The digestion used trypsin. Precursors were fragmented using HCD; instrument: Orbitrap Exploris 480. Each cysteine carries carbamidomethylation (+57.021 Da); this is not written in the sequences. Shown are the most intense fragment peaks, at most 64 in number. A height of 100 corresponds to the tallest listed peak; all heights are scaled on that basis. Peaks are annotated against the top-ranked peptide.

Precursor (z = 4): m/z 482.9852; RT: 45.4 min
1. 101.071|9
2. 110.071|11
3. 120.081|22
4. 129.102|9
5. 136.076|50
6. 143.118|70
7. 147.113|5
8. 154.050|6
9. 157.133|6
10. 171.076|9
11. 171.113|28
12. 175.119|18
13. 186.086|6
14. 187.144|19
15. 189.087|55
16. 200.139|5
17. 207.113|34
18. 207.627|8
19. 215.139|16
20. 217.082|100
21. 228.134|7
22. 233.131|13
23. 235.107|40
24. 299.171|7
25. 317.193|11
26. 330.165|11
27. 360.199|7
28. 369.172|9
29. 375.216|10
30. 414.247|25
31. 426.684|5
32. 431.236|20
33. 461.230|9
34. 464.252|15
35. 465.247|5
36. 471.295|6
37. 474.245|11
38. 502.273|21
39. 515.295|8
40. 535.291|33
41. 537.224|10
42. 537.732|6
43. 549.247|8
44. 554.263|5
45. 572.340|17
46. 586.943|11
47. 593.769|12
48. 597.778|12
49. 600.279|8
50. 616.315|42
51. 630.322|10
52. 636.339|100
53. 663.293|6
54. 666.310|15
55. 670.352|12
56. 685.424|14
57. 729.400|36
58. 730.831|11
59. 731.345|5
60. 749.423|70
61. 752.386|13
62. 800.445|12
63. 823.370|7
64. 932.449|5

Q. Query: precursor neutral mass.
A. Neutral mass = 4 × (m/z − 1.00728) = 1927.912 Da.

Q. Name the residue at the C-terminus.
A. Arginine, R.

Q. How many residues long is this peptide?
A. Residues: 18.

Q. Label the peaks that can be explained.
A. 143.118 [a2+] | 171.113 [b2+] | 120.081 [imm F] | 175.119 [y1+] | 666.310 [y12++] | 597.778 [y11++] | 110.071 [imm H] | 586.943 [y16+++] | 730.831 [y13++] | 317.193 [y3+] | 101.071 [imm Q] | 461.230 [y8++] | 549.247 [y15+++] | 823.370 [y15++] | 554.263 [y10++]

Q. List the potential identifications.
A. AVLGQEHSGEGRFEDAAR
Reliability: very strong, 99%
Probable co-eluting peptide: SEITAAM(+15.99)VK, charge 2, m/z 483.25; its peaks: 147.113 [y1+] | 217.082 [b2+] | 330.165 [b3+] | 464.252 [y4+] | 535.291 [y5+] | 636.339 [y6+] | 749.423 [y7+]